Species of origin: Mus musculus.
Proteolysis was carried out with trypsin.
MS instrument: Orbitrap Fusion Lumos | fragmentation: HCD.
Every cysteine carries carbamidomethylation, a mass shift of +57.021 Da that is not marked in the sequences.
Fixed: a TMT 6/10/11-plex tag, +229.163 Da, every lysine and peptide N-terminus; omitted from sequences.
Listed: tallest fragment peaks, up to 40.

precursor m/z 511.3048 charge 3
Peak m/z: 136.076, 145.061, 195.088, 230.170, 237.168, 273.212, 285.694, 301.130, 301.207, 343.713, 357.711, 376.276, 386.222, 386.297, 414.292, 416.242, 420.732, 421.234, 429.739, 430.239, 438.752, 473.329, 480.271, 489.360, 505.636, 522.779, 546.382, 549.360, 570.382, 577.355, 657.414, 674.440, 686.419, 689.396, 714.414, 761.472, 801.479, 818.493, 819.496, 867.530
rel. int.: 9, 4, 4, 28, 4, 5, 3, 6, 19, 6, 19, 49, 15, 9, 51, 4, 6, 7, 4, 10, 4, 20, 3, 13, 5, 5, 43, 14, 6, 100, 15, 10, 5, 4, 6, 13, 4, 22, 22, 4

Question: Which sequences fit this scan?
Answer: AIYHGSQGLK
How sure: almost certain

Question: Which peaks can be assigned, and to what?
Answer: 136.076 immonium Y, 145.061 int(GS), 195.088 int(HG), 230.170 tag ion, 273.212 a1, 301.130 int(YH), 301.207 b1, 357.711 b4²⁺, 376.276 y1, 386.222 b5²⁺, 386.297 a2, 414.292 b2, 420.732 b6-H2O²⁺, 429.739 b6²⁺, 489.360 y2, 546.382 y3, 549.360 a3, 577.355 b3, 657.414 y4-NH3, 674.440 y4, 686.419 a4, 714.414 b4, 761.472 y5, 818.493 y6, 819.496 y6 13C